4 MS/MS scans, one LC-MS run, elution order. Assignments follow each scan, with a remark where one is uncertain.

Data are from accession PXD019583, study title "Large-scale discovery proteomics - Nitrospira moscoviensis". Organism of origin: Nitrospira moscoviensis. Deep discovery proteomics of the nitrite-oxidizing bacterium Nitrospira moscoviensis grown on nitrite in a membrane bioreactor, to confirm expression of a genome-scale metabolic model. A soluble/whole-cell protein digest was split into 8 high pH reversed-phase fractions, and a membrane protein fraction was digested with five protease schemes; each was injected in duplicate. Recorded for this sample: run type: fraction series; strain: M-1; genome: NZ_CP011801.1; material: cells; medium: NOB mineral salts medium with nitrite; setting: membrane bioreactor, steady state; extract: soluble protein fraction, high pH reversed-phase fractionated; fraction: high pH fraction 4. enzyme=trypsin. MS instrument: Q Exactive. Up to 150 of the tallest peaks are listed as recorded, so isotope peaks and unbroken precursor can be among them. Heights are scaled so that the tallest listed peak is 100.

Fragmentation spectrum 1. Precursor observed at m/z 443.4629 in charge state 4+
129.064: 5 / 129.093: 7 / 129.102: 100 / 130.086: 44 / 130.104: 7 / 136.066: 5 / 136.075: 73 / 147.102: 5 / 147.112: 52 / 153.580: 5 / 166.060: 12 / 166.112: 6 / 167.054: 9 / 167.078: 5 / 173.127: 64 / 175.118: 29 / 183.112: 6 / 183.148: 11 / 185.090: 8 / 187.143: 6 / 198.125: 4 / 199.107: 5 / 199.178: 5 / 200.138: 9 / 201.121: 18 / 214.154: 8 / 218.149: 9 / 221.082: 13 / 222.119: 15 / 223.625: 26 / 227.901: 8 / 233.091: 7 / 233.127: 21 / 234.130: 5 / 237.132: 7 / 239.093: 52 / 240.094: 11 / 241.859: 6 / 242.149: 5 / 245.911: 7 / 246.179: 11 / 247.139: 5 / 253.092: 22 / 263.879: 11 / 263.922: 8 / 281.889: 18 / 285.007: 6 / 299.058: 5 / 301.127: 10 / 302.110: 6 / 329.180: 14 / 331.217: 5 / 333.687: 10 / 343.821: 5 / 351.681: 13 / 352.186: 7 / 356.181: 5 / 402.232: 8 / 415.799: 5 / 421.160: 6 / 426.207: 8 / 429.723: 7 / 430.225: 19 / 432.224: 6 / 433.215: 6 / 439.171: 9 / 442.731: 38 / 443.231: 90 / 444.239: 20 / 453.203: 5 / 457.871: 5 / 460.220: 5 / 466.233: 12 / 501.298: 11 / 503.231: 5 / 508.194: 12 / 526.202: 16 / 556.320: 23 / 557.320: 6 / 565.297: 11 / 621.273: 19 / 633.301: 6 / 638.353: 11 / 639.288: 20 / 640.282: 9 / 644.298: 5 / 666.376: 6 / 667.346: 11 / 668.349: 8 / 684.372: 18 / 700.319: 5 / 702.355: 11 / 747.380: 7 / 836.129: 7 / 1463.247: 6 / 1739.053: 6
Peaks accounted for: no ion series assigned
Candidates: unassigned

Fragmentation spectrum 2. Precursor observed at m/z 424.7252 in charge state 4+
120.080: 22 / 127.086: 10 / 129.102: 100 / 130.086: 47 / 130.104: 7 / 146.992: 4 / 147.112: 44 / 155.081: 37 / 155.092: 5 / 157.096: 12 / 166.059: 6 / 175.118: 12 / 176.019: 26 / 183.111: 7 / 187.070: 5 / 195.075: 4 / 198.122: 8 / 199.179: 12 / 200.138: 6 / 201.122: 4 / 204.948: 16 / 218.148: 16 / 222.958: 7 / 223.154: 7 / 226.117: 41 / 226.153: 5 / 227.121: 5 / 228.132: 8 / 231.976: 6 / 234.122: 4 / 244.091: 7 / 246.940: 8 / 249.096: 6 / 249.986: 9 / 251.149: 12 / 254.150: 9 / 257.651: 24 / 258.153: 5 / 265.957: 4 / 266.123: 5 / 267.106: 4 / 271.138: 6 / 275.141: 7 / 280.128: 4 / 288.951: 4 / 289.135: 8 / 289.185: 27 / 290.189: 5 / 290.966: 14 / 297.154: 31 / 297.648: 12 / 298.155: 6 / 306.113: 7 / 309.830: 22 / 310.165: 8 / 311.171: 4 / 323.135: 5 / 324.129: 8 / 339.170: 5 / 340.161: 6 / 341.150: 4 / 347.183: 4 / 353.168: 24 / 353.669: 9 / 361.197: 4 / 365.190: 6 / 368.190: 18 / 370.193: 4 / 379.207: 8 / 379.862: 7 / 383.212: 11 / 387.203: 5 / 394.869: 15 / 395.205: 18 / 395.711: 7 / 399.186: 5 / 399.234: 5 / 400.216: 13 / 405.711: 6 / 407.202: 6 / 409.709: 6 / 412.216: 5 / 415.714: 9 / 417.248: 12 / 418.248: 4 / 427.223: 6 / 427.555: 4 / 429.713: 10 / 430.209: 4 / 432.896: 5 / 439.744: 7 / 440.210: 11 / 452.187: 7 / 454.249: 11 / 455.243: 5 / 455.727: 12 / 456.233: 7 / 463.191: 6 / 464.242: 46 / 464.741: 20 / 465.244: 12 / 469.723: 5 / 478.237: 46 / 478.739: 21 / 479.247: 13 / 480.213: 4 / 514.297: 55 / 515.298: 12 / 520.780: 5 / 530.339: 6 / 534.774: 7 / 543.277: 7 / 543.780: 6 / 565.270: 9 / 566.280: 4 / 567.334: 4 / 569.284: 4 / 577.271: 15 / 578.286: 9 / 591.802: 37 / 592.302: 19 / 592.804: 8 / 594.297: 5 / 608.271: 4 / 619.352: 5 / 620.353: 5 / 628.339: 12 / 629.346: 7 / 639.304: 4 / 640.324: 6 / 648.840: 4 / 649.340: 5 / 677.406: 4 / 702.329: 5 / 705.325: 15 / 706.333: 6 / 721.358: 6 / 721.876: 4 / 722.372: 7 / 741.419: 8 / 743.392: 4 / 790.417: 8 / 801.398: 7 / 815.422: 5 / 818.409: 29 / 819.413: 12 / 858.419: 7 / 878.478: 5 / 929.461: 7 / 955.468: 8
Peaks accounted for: no ion series assigned
Candidates: none found

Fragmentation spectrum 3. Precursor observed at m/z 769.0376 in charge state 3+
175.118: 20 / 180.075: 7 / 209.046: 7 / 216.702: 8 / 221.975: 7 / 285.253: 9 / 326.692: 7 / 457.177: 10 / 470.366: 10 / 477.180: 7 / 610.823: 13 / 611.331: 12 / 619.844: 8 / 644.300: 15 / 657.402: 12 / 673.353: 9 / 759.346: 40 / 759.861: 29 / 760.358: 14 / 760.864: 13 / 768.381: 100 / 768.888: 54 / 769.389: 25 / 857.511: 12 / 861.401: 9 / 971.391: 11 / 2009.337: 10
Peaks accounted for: no ion series assigned
Candidates: no confident match

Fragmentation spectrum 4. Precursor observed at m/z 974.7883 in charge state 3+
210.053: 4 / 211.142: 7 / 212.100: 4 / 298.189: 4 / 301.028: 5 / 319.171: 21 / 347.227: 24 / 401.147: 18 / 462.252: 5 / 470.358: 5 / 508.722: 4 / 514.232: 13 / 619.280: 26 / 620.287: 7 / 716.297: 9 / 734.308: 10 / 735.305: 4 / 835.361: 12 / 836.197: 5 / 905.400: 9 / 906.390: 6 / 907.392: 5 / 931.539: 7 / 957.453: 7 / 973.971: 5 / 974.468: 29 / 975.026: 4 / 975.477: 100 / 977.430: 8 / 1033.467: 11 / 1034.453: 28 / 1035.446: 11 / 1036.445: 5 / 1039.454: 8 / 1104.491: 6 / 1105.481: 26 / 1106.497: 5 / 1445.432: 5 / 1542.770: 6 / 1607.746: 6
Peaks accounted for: no ion series assigned
Candidates: none found